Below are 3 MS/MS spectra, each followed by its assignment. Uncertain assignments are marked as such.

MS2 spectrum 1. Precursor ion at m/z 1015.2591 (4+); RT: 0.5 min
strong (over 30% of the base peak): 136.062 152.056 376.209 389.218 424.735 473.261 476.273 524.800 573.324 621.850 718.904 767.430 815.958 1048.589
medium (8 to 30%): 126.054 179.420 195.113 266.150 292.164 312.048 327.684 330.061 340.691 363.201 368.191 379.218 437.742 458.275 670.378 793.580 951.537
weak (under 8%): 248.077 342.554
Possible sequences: none found

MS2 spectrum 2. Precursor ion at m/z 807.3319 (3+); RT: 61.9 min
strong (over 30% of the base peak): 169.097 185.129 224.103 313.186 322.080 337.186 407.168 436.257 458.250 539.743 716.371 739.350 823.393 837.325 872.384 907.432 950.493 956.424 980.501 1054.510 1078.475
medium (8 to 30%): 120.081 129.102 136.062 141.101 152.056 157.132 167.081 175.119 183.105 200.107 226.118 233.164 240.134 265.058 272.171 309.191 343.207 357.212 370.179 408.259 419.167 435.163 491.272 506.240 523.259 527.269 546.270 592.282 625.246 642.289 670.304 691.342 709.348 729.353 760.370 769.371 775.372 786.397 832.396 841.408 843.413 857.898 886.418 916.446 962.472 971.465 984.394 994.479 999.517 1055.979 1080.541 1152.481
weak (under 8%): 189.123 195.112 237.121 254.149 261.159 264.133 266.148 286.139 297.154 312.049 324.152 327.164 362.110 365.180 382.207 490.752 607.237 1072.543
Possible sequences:
1) IAQVS(ph)PGPRDS(ph)PAFPDS(ph)PWR: 95%
Theoretical neutral mass: 2418.9800 Da
Explained intensity: 27%
Bonds covered: 8 of 19
Protein's organism: Homo sapiens
Peaks accounted for: y(1) +R (175.119) | y(3) +PW (458.250) | y(4) +S(ph) (625.246) | y(6) +PD (837.325) | y(6)++ (419.167) | y(7) +F (984.394) | y(9) +PA (1152.481) | b(2) +IA (185.129) | b(3) +Q (313.186) | y(4)-H3PO4 (527.269) | y(4)-H2O (607.237) | y(6)-H3PO4 (739.350) | y(6)-H3PO4++ (370.179) | y(7)-H3PO4 (886.418) | y(9)-H3PO4 (1054.510) | y(15)-H3PO4++ (872.384) | a(2) (157.132) | int S(ph)PG (322.080) | int PGPRD (523.259) | F immonium (120.081)

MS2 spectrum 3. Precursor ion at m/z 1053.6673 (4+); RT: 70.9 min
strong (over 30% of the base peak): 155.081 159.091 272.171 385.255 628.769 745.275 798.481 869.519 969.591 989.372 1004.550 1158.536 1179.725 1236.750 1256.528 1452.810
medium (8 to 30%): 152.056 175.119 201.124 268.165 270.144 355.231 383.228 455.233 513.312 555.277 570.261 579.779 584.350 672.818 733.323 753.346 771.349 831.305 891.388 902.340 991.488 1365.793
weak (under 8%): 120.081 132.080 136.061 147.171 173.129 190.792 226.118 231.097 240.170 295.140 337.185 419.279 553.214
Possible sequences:
1) DTFEHDPSES(ph)IDEFNKSSATS(ph)GDIWPGLSAYDNS(ph)PR: 10%
2) DTFEHDPS(ph)ES(ph)IDEFNKSSATSGDIWPGLSAYDNS(ph)PR: 10%
3) DTFEHDPSES(ph)IDEFNKSS(ph)ATSGDIWPGLSAYDNS(ph)PR: 10%
4) DTFEHDPSES(ph)IDEFNKS(ph)SATSGDIWPGLSAYDNS(ph)PR: 10%
The doubt is over which residue is modified.
Peaks accounted for for the leading candidate: y(1) +R (175.119) | y(2) +P (272.171) | y(4) +NS(ph) (553.214) | y(6) +YD (831.305) | y(7) +A (902.340) | y(8) +S (989.372) | y(11) +PGL (1256.528) | y(11)++ (628.769) | b(6) (745.275) | y(4)-H3PO4 (455.233) | y(5)-H3PO4 (570.261) | y(6)-H3PO4 (733.323) | y(8)-H3PO4 (891.388) | y(11)-H3PO4++ (579.779) | y(12)-H3PO4++ (672.818) | int PG (155.081) | int LS-CO (173.129) | int LS (201.124) | int PGL (268.165) | F immonium (120.081) | W immonium (159.091)

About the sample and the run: Sample origin: Homo sapiens. Protein cleavage by trypsin. Which instrument? Q Exactive Plus.